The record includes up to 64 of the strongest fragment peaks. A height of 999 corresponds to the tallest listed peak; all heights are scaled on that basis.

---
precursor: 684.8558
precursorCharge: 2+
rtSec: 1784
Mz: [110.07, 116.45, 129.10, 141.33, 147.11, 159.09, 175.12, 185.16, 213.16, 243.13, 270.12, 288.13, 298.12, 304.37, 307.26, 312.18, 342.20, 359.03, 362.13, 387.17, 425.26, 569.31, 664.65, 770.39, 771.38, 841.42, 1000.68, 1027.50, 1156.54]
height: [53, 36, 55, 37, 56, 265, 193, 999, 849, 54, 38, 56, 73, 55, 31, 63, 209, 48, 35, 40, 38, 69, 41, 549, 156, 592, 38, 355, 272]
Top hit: VLEWASNSGLHR
Confidence: almost certain, 99%
Elemental formula: C60H93N19O18
Explained intensity: 86%
Bond coverage: 8 of 11
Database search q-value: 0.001
Protein match: Uncharacterized protein (PCOR1329_LOCUS17479, A0ABN9R4B2)
Order not fixed by the main ion series: V1-L2, S6-N7, S8-G9
Marked peaks:
* 175.12 = y1
* 312.18 = y2
* 425.26 = y3
* 569.31 = y5
* 770.39 = y7
* 841.42 = y8
* 1027.50 = y9
* 1156.54 = y10
* 213.16 = b2
* 342.20 = b3
* 185.16 = a2
* 243.13 = int(LE)
* 387.17 = int(EWA)
* 110.07 = H immonium
* 159.09 = W immonium

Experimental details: The biological material was derived from Prorocentrum donghaiense. The sample: material: cells (field phytoplankton); setting: coastal sea, dinoflagellate bloom area; extract: tryptic peptides, high-pH reversed-phase fraction. Proteins were subjected to digestion with trypsin. Mass spectrometer Q Exactive HF, fragmentation HCD.